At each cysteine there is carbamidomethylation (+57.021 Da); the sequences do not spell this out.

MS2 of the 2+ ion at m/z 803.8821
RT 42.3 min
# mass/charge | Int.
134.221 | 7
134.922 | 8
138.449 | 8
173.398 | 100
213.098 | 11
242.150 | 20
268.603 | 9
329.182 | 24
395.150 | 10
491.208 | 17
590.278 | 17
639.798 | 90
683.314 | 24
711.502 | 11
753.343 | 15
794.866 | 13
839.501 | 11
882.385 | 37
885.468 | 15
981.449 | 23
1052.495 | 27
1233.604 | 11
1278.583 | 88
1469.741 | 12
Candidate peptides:
  AGLSPEAVEYVFMGH (99%)
Modified residues: none | Formula: C73H107N17O22S | Calculated monoisotopic mass: 1605.7497 Da | Precursor error: -0.1 ppm | Peptide ends: one end was not made by the enzyme
Marked peaks: 639.80 = y11++; 1278.58 = y11; 882.39 = y7; 1052.50 = y9; 683.31 = y12++; 329.18 = b4; 981.45 = y8; 242.15 = b3; 491.21 = y4; 590.28 = y5; 753.34 = y6; 213.10 = y2

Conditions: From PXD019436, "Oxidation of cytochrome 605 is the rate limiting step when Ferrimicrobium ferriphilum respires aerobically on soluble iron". Sample from Ferrimicrobium acidiphilum DSM 19497. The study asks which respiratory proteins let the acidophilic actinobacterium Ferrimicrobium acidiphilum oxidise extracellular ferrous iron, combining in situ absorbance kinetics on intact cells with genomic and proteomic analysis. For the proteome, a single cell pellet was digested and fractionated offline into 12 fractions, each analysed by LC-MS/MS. Recorded for this sample: run type: fraction series; strain: DSM 19497; material: cells; fraction: basic reverse phase fraction 10. Proteolysis was carried out with trypsin. The peptide ions were fragmented by HCD; the mass spectrometer was Orbitrap Fusion.